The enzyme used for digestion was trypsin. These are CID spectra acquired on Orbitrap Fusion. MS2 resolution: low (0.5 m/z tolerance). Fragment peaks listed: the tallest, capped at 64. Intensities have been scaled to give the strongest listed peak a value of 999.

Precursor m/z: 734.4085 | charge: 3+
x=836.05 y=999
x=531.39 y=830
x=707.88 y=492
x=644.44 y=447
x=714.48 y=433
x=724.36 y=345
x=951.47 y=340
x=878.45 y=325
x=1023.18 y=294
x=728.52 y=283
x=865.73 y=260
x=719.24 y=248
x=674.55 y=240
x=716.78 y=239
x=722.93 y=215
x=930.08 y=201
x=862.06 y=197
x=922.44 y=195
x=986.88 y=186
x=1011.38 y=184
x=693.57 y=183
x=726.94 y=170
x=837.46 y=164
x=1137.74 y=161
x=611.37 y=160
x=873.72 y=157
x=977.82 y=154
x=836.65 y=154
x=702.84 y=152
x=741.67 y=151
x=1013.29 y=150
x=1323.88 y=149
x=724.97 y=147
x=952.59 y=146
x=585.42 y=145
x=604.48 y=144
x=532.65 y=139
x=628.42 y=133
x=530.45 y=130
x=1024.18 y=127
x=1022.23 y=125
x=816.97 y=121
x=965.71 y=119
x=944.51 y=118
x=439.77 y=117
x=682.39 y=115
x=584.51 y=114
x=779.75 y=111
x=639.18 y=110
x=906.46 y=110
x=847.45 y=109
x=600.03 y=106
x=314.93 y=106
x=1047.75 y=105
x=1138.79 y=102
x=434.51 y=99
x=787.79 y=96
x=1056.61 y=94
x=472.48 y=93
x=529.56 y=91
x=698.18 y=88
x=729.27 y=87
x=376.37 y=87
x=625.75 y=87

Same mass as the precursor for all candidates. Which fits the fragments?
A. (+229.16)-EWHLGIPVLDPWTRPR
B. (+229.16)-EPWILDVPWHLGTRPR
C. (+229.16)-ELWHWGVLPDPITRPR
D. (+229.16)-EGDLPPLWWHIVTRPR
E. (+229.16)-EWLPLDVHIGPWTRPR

D: (+229.16)-EGDLPPLWWHIVTRPR.

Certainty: 99%
Fragment assignments: y13(2+) at 836.05; b3 at 531.39; b4 at 644.44; b7 at 951.47; y7 at 878.45; precursor-H2O(3+) at 728.52; y15(2+) at 922.44; b8 at 1137.74; y6 or b5 at 741.67; b9 at 1323.88; b7 M+1 at 952.59; y5 at 628.42; b14(2+) at 965.71; y10(2+) at 682.39; y12(2+) at 779.75; y5(2+) at 314.93; b8 M+1 at 1138.79; b11(2+) at 787.79; y4 at 529.56